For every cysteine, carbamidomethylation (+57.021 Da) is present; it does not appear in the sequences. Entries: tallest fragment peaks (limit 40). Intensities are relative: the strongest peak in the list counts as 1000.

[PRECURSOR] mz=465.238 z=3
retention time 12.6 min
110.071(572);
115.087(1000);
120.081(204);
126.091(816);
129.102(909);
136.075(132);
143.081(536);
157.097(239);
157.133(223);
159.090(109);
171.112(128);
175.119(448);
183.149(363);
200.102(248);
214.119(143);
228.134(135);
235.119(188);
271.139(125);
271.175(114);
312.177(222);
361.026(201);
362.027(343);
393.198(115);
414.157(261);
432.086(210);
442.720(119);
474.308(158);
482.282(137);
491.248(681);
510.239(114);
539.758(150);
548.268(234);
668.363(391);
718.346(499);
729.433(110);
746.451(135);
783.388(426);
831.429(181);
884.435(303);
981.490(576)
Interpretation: AAGVNPTDWK[Acetyl]HR
Confidence: 99%
Mods: acetylation on K10 | Calculated monoisotopic mass: 1392.6898 Da | Matched intensity: 70% | Bonds covered: 10 of 11 | Protein match: Zinc-binding oxidoreductase (SCO0780, Q7AKR2) | Protein positions: 39-50 | Order taken from the database: none
Identified fragments:
a2: 115.087
GV-CO internal: 129.102
imm(K(ac)-NH3): 126.091
y7(2+): 491.248
y7: 981.490
imm(H): 110.071
b2: 143.081
y1: 175.119
y5: 783.388
y4: 668.363
y6: 884.435
b3: 200.102
GV internal: 157.097
y8(2+): 548.268
y2: 312.177
y8-NH3(2+): 539.758
VN internal: 214.119
y3: 482.282
AGV internal: 228.134
GVN internal: 271.139
y6(2+): 442.720
imm(W): 159.090

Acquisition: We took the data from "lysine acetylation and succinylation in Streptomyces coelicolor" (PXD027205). Biological source: Streptomyces coelicolor. Sample details: strain: M145; material: mycelium cells; medium: TSB with 50 mM glucose; time: log phase, 2 days. The peptides result from digestion with trypsin. Tandem mass spectra were obtained on Q Exactive HF-X by means of HCD fragmentation.